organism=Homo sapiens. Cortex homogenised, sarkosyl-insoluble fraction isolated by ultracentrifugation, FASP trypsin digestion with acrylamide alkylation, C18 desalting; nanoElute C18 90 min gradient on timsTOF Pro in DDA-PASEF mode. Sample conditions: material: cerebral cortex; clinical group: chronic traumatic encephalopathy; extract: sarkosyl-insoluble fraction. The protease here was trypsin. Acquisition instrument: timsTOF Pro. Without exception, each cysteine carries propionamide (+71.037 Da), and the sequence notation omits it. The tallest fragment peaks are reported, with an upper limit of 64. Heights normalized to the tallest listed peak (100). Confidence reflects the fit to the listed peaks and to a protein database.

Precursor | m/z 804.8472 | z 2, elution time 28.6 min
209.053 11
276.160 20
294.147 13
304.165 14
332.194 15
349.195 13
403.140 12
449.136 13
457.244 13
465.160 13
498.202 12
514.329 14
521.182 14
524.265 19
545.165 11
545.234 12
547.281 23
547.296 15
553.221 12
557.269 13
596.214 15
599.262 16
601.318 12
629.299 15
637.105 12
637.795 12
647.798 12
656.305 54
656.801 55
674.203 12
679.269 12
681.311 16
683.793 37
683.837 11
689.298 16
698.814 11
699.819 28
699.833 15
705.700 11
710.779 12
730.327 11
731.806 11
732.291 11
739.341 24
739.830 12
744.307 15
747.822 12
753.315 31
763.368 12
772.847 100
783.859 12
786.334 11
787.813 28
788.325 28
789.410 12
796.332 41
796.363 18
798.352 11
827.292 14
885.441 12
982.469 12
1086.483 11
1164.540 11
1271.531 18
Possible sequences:
1. NQGM(ox)DEELERDEK (70%)
2. something unlisted (30%)
Observed mass: 1607.680 Da
Fragment annotation:
- y2+, 276.160
- b5-NH3+, 545.165
- y4+, 547.281
- b6-NH3+, 674.203
- y11++, 683.793
- y12++, 747.822
- prec-CH4SO++, 772.847
- y6+, 789.410
- prec-NH3++, 796.332